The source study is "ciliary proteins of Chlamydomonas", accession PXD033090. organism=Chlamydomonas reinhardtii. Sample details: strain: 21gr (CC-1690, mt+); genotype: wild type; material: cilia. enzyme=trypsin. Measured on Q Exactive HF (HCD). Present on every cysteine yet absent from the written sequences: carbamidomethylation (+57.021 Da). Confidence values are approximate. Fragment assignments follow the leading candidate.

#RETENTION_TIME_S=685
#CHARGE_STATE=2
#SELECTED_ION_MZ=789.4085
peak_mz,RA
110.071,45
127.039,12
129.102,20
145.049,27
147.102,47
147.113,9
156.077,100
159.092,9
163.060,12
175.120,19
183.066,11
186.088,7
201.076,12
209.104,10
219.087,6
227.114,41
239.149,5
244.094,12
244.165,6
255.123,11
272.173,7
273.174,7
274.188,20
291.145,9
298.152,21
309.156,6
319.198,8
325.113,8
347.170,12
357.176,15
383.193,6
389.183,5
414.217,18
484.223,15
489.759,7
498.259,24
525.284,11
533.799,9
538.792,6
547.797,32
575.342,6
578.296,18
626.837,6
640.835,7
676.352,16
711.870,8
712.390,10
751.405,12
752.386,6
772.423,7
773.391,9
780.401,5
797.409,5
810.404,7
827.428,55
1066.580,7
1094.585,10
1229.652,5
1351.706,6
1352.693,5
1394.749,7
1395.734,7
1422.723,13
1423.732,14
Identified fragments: 156.077 [y1 +H] | 227.114 [y2 +A] | 298.152 [y3 +A] | 484.223 [y4 +W] | 575.342 [b5] | 712.390 [b6 +H] | 827.428 [b7 +D] | 414.217 [b7²⁺] | 498.259 [b9²⁺ +PA] | 1094.585 [b10 +V] | 547.797 [b10²⁺] | 640.835 [b11²⁺ +W] | 1351.706 [b12 +A] | 676.352 [b12²⁺] | 1422.723 [b13 +A] | 711.870 [b13²⁺] | 209.104 [y2-H2O] | 810.404 [b7-NH3] | 538.792 [b10-H2O²⁺] | 1394.749 [a13] | 780.401 [prec-H2O²⁺] | 383.193 [internal DPAV] | 525.284 [internal PAVWA] | 110.071 [H immonium] | 159.092 [W immonium] | 1423.732 [b13 isotope]
First choice: RPIAHHDPAVWAAH (prob. 99%)
Chemical formula: C72H104N24O17
Theoretical neutral mass: 1576.8011 Da
Error: +0.8 ppm
Share of listed intensity explained: 55%
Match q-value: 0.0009
Source protein: Flagellar associated protein (CHLRE_14g614850v5, A0A2K3CXH6)
Location: 1727-1740
Protein's organism: Chlamydomonas reinhardtii
Peptide ends: one end was not made by the enzyme